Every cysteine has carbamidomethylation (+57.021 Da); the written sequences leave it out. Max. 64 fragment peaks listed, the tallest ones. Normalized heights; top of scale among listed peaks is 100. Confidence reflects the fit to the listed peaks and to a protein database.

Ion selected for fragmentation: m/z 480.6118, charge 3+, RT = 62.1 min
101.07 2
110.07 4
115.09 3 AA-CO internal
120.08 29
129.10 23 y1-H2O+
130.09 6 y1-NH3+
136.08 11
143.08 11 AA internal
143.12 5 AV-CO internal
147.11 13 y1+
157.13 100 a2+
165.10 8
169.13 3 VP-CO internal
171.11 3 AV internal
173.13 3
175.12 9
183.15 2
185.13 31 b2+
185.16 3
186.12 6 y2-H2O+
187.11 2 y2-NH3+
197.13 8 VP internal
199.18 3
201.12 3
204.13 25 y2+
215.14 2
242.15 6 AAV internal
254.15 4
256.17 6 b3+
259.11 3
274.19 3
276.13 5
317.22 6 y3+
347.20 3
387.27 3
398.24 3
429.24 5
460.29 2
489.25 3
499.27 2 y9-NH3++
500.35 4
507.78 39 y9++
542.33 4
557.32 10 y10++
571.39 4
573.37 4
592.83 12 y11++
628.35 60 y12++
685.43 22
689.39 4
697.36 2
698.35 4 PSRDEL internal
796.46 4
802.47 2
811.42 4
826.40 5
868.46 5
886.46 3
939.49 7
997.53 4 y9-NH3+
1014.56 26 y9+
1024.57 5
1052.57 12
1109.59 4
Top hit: AIAAVPSRDELLGK (0.99)
Modifications: none | Molecular formula: C63H110N18O20 | Precursor error: -0.6 ppm | Residues whose order the peaks leave open: A1-I2, P6-L11

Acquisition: Digestion of the proteins employed trypsin.